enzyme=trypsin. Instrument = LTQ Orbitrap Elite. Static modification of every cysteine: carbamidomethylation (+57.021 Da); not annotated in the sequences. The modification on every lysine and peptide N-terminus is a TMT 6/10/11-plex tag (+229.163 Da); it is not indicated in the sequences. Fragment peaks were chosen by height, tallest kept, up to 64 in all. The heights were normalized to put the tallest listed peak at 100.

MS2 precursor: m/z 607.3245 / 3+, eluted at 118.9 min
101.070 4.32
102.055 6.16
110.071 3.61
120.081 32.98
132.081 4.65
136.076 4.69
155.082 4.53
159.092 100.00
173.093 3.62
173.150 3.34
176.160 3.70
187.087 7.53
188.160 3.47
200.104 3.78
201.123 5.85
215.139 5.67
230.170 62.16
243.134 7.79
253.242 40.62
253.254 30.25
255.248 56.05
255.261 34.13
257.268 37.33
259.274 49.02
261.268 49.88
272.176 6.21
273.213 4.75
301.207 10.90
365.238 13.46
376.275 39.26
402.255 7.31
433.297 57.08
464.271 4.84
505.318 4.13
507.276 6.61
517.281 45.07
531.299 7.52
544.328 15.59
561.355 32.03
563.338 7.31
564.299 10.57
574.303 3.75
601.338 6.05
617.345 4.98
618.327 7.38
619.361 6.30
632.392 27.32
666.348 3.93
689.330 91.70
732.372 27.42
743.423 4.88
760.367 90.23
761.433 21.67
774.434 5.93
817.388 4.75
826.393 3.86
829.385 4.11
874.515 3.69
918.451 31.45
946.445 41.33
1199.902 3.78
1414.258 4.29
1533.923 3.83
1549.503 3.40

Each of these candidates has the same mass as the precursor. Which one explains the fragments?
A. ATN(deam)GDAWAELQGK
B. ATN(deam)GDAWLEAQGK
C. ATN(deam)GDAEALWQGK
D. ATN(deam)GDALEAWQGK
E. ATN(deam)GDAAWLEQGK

Answer: B

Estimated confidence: near certain
Peak labels: 376.275 [y1], 433.297 [y2], 561.355 [y3], 632.392 [y4], 761.433 [y5], 874.515 [y6], 301.207 [b1], 402.255 [b2], 517.281 [b3], 574.303 [b4], 689.330 [b5], 760.367 [b6], 946.445 [b7], 544.328 [y3-NH3], 743.423 [y5-H2O], 273.213 [a1], 732.372 [a6], 918.451 [a7], 200.104 [internal AQ], 215.139 [internal LE-CO], 243.134 [internal LE], 101.070 [Q immonium], 102.055 [E immonium], 159.092 [W immonium], 230.170 [cleaved tag]